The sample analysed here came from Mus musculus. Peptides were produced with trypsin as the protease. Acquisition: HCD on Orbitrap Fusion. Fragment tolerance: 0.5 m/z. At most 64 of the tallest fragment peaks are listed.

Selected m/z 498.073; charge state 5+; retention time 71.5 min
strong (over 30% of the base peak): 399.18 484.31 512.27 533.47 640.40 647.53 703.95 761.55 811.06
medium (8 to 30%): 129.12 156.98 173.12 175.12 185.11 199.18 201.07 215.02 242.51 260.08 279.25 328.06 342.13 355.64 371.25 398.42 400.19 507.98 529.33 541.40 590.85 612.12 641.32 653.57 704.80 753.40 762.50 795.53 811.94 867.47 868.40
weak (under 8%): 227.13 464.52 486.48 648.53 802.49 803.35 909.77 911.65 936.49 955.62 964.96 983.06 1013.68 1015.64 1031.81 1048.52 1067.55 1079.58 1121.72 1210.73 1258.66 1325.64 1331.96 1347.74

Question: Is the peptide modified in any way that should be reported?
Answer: Nope.

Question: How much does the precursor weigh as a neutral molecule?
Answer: It comes to 2485.329 Da, via (m/z − 1.00728) × 5.

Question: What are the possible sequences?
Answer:
  RQGGIQLLVDLLDHRMTEVHR (0.99)

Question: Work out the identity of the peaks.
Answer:
y8++: 533.47
y12++: 761.55
y13++: 811.06
b4: 399.18
b5: 512.27
y11++: 703.95
y10++: 647.53
a5: 484.31
b6: 640.40
y12+++: 507.98
y9++: 590.85
y1: 175.12
b7: 753.40
y14++: 867.47
y5: 641.32
a1: 129.12
a4: 371.25
b4 M+1: 400.19
b3: 342.13

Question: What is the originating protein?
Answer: Catenin delta-2 (Ctnnd2, O35927), residues 587 to 607.

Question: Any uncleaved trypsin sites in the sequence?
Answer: 2 found, after R1 and R15.

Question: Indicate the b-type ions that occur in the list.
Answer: b3, b4, b5, b6 and b7.